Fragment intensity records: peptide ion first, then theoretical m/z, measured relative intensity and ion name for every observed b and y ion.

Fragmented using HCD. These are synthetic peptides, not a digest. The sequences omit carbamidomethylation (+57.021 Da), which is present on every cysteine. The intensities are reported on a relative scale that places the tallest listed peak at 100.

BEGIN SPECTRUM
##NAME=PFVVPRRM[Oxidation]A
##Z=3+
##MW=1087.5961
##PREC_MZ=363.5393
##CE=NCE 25
496.279=100% [y8 2+]
422.745=52% [y7 2+]
245.128=7% [b2]
373.211=5% [y6 2+]
344.197=2% [b3]
323.676=1% [y5 2+]
END SPECTRUM

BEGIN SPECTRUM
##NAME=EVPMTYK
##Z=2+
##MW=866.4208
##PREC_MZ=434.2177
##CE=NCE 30
320.162=100% [y5 2+]
639.317=77% [y5]
411.224=30% [y3]
542.264=27% [y4]
310.176=12% [y2]
147.113=11% [y1]
229.118=6% [b2]
END SPECTRUM

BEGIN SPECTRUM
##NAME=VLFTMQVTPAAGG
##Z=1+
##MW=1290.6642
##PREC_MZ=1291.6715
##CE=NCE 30
372.188=100% [y5]
720.375=77% [b6]
473.235=60% [y6]
461.276=46% [b4]
819.443=39% [b7]
592.316=35% [b5]
213.160=31% [b2]
360.228=23% [b3]
920.491=16% [b8]
204.098=8% [y3]
275.135=8% [y4]
572.304=8% [y7]
END SPECTRUM

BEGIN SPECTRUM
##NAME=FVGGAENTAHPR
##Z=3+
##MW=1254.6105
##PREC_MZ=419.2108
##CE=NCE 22
505.244=100% [y10 2+]
247.144=12% [b2]
272.172=11% [y2]
554.778=9% [y11 2+]
409.231=5% [y3]
476.733=4% [y9 2+]
480.268=4% [y4]
695.358=4% [y6]
412.704=3% [y7 2+]
448.223=3% [y8 2+]
581.315=3% [y5]
END SPECTRUM

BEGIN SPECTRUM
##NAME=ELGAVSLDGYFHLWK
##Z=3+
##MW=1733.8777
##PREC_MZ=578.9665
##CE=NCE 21
633.319=100% [y10 2+]
682.854=66% [y11 2+]
746.883=51% [y13 2+]
589.803=14% [y9 2+]
533.261=9% [y8 2+]
243.134=7% [b2]
1065.515=6% [y8]
718.372=5% [y12 2+]
475.748=4% [y7 2+]
333.192=3% [y2]
730.404=3% [y5]
950.488=3% [y7]
147.113=2% [y1]
583.335=2% [y4]
300.155=1% [b3]
371.193=1% [b4]
446.276=1% [y3]
803.425=1% [y14 2+]
END SPECTRUM

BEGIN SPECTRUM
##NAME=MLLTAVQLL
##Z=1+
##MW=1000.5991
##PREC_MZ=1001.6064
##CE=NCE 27
629.369=100% [b6]
757.428=88% [b7]
530.301=83% [b5]
870.512=78% [b8]
373.245=23% [y3]
459.264=21% [b4]
358.216=16% [b3]
245.132=13% [b2]
472.313=11% [y4]
132.102=5% [y1]
245.186=3% [y2]
END SPECTRUM

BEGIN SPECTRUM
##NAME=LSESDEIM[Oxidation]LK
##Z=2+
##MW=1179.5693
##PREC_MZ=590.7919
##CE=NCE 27
851.418=100% [y7]
980.461=99% [y8]
1067.493=93% [y9]
201.123=51% [b2]
764.386=34% [y6]
407.232=26% [y3]
520.316=23% [y4]
649.359=19% [y5]
534.250=15% [y9 2+]
260.197=11% [y2]
490.734=10% [y8 2+]
147.113=9% [y1]
330.166=6% [b3]
417.198=6% [b4]
532.225=4% [b5]
661.268=3% [b6]
382.697=2% [y6 2+]
426.213=2% [y7 2+]
921.387=2% [b8]
774.352=1% [b7]
1034.471=1% [b9]
END SPECTRUM

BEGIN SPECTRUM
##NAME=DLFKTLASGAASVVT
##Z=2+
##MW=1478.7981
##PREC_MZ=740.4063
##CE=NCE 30
502.774=100% [b10 2+]
219.134=71% [y2]
229.118=38% [b2]
538.293=38% [b11 2+]
933.504=37% [b9]
789.451=35% [b7]
1004.541=35% [b10]
581.809=33% [b12 2+]
467.256=28% [b9 2+]
1162.610=28% [b12]
718.413=21% [b6]
1261.679=17% [b13]
376.187=15% [b3]
1075.578=14% [b11]
120.066=13% [y1]
876.483=13% [b8]
605.329=11% [b5]
504.282=7% [b4]
318.202=3% [y3]
438.745=2% [b8 2+]
552.817=2% [y12 2+]
631.343=2% [b13 2+]
691.362=2% [y8]
976.531=2% [y11]
1251.694=2% [y13]
604.330=1% [y7]
END SPECTRUM

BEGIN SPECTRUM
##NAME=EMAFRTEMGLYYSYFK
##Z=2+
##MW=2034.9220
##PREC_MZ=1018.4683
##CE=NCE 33
294.181=100% [y2]
1166.533=81% [b10]
147.113=61% [y1]
1329.597=57% [b11]
457.245=44% [y3]
544.277=38% [y4]
1053.449=34% [b9]
707.340=20% [y5]
870.403=17% [y6]
996.428=16% [b8]
583.770=12% [b10 2+]
865.387=12% [b7]
1492.660=12% [b12]
665.302=7% [b11 2+]
261.090=6% [b2]
527.228=6% [b9 2+]
635.297=6% [b5]
1401.640=5% [y11]
746.834=4% [b12 2+]
790.350=4% [b13 2+]
END SPECTRUM

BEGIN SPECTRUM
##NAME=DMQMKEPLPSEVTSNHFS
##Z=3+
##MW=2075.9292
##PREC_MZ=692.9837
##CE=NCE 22
552.751=100% [y10 2+]
973.448=34% [b8]
692.300=23% [y6]
430.686=17% [b7 2+]
1104.496=14% [y10]
791.368=11% [y7]
591.252=9% [y5]
643.791=8% [b11 2+]
763.311=8% [b6]
851.909=6% [y15 2+]
247.075=5% [b2]
487.228=5% [b8 2+]
106.050=4% [y1]
506.174=4% [b4]
535.754=4% [b9 2+]
1007.443=4% [y9]
253.118=3% [y2]
296.130=3% [y5 2+]
396.188=3% [y7 2+]
504.220=3% [y4]
743.849=3% [b13 2+]
786.389=3% [y14 2+]
860.364=3% [b7]
915.938=3% [y16 2+]
920.411=3% [y8]
657.820=2% [y12 2+]
1286.576=2% [b11]
346.654=1% [y6 2+]
609.293=1% [y11 2+]
END SPECTRUM

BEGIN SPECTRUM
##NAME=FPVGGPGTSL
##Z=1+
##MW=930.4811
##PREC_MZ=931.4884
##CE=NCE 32
474.256=100% [y5]
531.277=30% [y6]
784.420=28% [y9]
588.299=27% [y7]
245.128=23% [b2]
458.240=14% [b5]
713.362=11% [b8]
401.218=10% [b4]
800.394=10% [b9]
612.314=7% [b7]
320.182=5% [y3]
344.197=5% [b3]
219.134=4% [y2]
687.367=4% [y8]
555.293=3% [b6]
132.102=2% [y1]
END SPECTRUM

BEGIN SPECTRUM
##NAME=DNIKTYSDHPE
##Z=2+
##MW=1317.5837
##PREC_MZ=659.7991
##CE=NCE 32
245.113=100% [y2]
230.077=68% [b2]
848.342=59% [y7]
976.437=40% [y8]
1074.485=24% [b9]
747.294=16% [y6]
937.426=12% [b8]
572.304=10% [b5]
343.161=9% [b3]
382.172=9% [y3]
488.722=9% [y8 2+]
537.746=9% [b9 2+]
584.231=7% [y5]
148.060=4% [y1]
END SPECTRUM

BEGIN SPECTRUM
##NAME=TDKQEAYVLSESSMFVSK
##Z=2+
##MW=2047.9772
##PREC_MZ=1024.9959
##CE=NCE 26
935.447=100% [b8]
1114.545=100% [y10]
1001.461=92% [y9]
1213.613=77% [y11]
836.378=70% [b7]
673.315=68% [b6]
602.278=62% [b5]
916.959=55% [y16 2+]
234.145=53% [y2]
1048.531=53% [b9]
1376.677=50% [y12]
473.235=45% [b4]
333.213=38% [y3]
914.429=32% [y8]
785.386=17% [y7]
480.282=15% [y4]
698.354=13% [y6]
1447.714=13% [y13]
345.177=12% [b3]
END SPECTRUM

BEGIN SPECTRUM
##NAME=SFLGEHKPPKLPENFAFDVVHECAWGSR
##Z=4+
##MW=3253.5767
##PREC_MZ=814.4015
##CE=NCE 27
1010.952=100% [y17 2+]
617.851=75% [b11 2+]
674.304=66% [y17 3+]
819.399=62% [y21 3+]
501.714=56% [y8 2+]
799.410=56% [b7]
865.362=56% [y7]
1002.421=47% [y8]
235.108=44% [b2]
736.320=34% [y6]
1067.494=31% [y18 2+]
1228.594=31% [y21 2+]
561.309=28% [b10 2+]
897.904=28% [y15 2+]
1007.499=28% [y26 3+]
175.119=25% [y1]
600.783=22% [y10 2+]
731.830=22% [y12 2+]
767.349=22% [y13 2+]
969.805=22% [y25 3+]
671.315=19% [b6]
840.883=19% [y14 2+]
1028.020=19% [b18 2+]
962.426=16% [y16 2+]
1101.489=16% [y9]
319.172=12% [y3]
730.898=12% [b13 2+]
797.415=12% [b21 3+]
1077.555=12% [b19 2+]
1127.089=12% [b20 2+]
1234.694=12% [b11]
1315.585=12% [y11]
505.252=9% [y4]
551.248=9% [y9 2+]
576.289=9% [y5]
666.377=9% [b12 2+]
685.683=9% [b18 3+]
840.429=9% [b22 3+]
861.454=9% [b15 2+]
896.462=9% [b8]
907.783=9% [y23 3+]
979.478=9% [b25 3+]
998.485=9% [b26 3+]
1533.690=9% [y13]
348.192=6% [b3]
400.208=6% [b7 2+]
405.213=6% [b4]
534.256=6% [b5]
658.296=6% [y11 2+]
711.999=6% [y18 3+]
862.097=6% [y22 3+]
1027.496=6% [b27 3+]
1056.522=6% [y27 3+]
1121.610=6% [b10]
1200.558=6% [y10]
1462.653=6% [y12]
896.973=3% [b16 2+]
END SPECTRUM